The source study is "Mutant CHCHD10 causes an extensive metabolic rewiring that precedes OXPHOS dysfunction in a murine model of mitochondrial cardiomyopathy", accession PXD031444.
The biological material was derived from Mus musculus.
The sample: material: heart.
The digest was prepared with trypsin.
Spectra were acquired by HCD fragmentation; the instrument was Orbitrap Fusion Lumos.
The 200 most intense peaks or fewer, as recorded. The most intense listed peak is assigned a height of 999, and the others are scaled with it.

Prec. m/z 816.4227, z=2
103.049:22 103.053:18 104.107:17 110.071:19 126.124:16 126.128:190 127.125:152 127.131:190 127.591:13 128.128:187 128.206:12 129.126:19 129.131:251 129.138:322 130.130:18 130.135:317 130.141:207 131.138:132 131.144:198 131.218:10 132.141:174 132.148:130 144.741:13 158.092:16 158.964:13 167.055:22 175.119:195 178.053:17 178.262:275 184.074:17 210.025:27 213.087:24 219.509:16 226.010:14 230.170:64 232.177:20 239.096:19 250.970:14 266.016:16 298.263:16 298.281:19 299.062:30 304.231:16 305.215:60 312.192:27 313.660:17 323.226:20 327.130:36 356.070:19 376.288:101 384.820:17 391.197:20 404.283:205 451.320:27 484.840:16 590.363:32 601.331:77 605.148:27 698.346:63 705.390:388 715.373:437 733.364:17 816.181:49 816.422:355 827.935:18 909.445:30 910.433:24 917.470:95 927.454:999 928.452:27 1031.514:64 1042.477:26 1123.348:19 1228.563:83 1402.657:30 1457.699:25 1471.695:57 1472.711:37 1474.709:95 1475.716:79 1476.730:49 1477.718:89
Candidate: [TMTpro]-VWDPDNPLTDR
Reliability: 99%
Mods: a TMTpro tag on the N-terminus | Formula: C66[13C]7H111N17[15N]2O23 | Calculated monoisotopic mass: 1630.8276 Da | Error: +2.0 ppm | Share of listed intensity explained: 80% | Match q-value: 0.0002 | Protein: Metastasis-associated protein MTA2 (Mta2, Q9R190) | Organism: Mus musculus | Order not fixed by the main ion series: P4-D5, P7-L8, T9-D10
Fragment annotation: [(175.119, "y1"), (391.197, "y3"), (601.331, "y5"), (715.373, "y6"), (927.454, "y8"), (1042.477, "y9"), (1228.563, "y10"), (404.283, "b1"), (590.363, "b2"), (705.390, "b3"), (917.470, "b5"), (1031.514, "b6"), (158.092, "y1-NH3"), (698.346, "y6-NH3"), (909.445, "y8-H2O"), (910.433, "y8-NH3"), (376.288, "a1"), (816.422, "precursor²⁺"), (213.087, "int DP"), (312.192, "int PLT"), (327.130, "int PDN"), (305.215, "cleaved tag"), (126.124, "reporter"), (126.128, "reporter"), (127.125, "reporter"), (127.131, "reporter"), (128.128, "reporter"), (129.126, "reporter"), (129.131, "reporter"), (129.138, "reporter"), (130.130, "reporter"), (130.135, "reporter"), (130.141, "reporter"), (131.138, "reporter"), (131.144, "reporter"), (132.141, "reporter"), (132.148, "reporter"), (928.452, "y8 13C")]